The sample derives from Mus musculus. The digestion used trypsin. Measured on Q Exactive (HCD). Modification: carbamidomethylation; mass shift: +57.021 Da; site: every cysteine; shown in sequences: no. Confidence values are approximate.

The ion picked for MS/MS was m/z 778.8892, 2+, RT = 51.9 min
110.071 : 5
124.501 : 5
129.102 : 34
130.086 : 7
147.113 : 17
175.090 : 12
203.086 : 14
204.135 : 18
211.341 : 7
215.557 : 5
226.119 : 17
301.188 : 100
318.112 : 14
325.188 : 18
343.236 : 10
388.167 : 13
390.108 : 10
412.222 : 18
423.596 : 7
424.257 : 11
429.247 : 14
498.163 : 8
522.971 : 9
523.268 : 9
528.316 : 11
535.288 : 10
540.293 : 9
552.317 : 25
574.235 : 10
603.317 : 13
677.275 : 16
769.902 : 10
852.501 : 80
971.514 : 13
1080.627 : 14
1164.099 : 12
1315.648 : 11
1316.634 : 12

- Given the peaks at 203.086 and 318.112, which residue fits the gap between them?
  The two peaks differ by 115.026; this matches aspartate (D), residue mass 115.027.

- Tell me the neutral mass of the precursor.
  Computed: 1555.764 Da. Method: (m/z − 1.00728) × 2.

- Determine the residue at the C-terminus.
  That is lysine (K).

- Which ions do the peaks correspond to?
  147.113 [y1]; 204.135 [y2]; 301.188 [y3]; 429.247 [y4]; 528.316 [y5]; 852.501 [y8]; 203.086 [b2]; 318.112 [b3]; 129.102 [y1-H2O]; 130.086 [y1-NH3]; 412.222 [y4-NH3]; 175.090 [a2]; 226.119 [PQ internal]; 325.188 [PQV internal]; 388.167 [CGGL internal]; 390.108 [DCGG internal]; 424.257 [PQVV internal]; 552.317 [PQVVQ internal]

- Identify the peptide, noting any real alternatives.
  MADCGGLPQVVQPGK
Match confidence: 0.99